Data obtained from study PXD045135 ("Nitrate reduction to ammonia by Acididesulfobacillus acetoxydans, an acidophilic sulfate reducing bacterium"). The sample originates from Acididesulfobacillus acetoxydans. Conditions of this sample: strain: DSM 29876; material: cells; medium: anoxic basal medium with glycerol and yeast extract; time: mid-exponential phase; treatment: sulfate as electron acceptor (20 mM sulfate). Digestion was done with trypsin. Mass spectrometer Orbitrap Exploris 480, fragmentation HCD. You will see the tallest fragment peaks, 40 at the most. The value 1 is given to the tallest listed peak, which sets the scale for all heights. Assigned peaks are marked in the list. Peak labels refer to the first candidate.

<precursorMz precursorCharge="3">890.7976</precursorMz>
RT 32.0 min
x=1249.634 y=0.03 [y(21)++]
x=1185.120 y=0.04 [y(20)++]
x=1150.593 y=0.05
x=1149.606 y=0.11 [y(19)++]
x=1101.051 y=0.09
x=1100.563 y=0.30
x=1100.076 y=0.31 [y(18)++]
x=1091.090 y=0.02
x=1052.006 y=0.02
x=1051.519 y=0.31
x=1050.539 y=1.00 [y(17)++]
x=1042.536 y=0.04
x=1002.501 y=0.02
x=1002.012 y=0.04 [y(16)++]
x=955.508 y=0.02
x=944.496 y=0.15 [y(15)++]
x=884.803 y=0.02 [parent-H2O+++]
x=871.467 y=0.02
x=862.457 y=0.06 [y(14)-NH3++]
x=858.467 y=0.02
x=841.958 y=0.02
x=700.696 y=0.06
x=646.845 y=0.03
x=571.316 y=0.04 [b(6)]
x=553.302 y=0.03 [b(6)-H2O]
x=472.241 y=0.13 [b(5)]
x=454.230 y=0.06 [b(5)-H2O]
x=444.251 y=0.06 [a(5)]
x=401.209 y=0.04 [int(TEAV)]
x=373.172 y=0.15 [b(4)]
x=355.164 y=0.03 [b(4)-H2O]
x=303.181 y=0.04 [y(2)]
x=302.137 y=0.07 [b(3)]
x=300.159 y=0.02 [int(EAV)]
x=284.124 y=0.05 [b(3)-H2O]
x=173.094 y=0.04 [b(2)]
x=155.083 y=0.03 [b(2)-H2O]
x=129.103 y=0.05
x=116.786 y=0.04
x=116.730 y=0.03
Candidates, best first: {"ATEAVVPDFW[Dioxidation]QSAPLERPVIEQR": "30%"}